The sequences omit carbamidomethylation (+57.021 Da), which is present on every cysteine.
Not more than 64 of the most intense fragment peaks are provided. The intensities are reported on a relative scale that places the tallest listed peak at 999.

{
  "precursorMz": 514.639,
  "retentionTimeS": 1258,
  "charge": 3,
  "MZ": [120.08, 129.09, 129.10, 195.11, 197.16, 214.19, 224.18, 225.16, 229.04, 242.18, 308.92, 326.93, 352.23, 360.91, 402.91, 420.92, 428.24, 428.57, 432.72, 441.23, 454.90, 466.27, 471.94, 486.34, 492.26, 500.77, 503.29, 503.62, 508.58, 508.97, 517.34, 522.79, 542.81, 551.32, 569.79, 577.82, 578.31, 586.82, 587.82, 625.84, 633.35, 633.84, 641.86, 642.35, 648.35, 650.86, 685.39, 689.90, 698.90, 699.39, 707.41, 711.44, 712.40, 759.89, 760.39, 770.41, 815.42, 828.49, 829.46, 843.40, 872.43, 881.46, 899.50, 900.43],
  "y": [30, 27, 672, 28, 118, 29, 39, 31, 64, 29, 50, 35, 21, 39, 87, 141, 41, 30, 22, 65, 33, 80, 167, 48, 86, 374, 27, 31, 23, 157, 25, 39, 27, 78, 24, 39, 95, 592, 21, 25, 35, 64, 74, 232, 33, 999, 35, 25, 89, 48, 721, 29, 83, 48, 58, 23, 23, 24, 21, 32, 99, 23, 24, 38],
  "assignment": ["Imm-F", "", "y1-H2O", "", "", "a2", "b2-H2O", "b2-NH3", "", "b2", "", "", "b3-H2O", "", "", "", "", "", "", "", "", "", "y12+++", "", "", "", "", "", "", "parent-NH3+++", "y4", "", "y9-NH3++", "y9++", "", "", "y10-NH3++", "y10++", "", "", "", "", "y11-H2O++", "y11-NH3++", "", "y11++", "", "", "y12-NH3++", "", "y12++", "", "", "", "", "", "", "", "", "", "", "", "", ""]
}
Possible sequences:
- KIQASFRGHITRK	99%
Molecular formula: C68H116N24O17
Backbone bonds with an ion: 5 of 12
Protein: Neuromodulin (GAP43, P17677)
Precursor neutral mass: 1540.895 Da
Order not fixed by the main ion series: S5-H9, I10-K13

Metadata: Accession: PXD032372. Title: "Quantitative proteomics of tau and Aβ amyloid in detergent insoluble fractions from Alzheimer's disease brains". This sample is of Homo sapiens origin. Conditions of this sample: material: frontal cortex; clinical group: Alzheimer's disease. The enzyme used for digestion was Lys-N. These are HCD spectra acquired on Orbitrap Eclipse.